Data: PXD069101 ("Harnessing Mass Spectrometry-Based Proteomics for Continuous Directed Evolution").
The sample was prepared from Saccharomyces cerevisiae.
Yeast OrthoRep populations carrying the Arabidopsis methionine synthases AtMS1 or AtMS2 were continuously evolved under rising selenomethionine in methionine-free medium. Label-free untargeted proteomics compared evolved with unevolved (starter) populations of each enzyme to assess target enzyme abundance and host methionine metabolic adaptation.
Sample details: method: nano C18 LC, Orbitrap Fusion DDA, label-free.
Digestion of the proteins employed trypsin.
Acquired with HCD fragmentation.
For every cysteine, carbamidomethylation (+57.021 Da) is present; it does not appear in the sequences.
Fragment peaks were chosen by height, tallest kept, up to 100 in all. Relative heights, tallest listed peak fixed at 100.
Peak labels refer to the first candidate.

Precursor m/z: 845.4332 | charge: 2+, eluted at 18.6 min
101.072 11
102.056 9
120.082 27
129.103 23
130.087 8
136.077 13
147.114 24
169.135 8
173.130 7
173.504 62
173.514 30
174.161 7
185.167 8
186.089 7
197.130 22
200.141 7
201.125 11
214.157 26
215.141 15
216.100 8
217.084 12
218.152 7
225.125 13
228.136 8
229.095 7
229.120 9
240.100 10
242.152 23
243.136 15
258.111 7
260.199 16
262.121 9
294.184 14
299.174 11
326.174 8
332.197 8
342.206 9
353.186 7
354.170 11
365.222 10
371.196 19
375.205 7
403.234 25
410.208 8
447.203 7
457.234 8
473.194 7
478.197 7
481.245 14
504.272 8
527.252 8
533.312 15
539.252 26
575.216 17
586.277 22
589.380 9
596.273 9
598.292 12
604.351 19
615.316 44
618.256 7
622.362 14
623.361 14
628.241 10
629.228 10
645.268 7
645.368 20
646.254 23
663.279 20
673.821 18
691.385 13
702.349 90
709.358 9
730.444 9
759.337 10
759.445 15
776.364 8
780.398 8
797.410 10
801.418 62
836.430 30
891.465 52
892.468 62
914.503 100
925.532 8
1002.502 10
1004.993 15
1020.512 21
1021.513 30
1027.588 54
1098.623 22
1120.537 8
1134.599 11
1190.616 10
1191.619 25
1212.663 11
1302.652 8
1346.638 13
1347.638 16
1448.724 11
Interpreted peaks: y1 +K (147.114) | y2 +A (218.152) | y4 +GG (332.197) | y5 +A (403.234) | y7 +PD (615.316) | y8 +S (702.349) | y9 +V (801.418) | y10 +L (914.503) | y11 +I (1027.588) | y12 +A (1098.623) | y13 +N (1212.663) | b2 +TD (217.084) | b4 +FN (478.197) | b6 +NA (663.279) | b7 +I (776.364) | y1-H2O (129.103) | y1-NH3 (130.087) | y2-H2O (200.141) | y2-NH3 (201.125) | y7-NH3 (598.292) | b5-NH3 (575.216) | b6-H2O (645.268) | b6-NH3 (646.254) | b7-NH3 (759.337) | prec-H2O²⁺ (836.430) | int. AGG (186.089) | int. NAI (299.174) | int. FNNA (447.203) | F immonium (120.082)
Candidates, best first:
1. TDFNNAILVSPDAGGAK [99%]
Modified residues: none | Chemical formula: C73H116N20O26 | Cleavages seen: 12 of 16 | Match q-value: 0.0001 | Protein match: Ribose-phosphate pyrophosphokinase 2 (PRS2, P38620) | Location: 163-179 | Protein's organism: Saccharomyces cerevisiae | Observed mass: 1688.852 Da | Residues the ladder does not order: T1-D2, F3-N4, P11-D12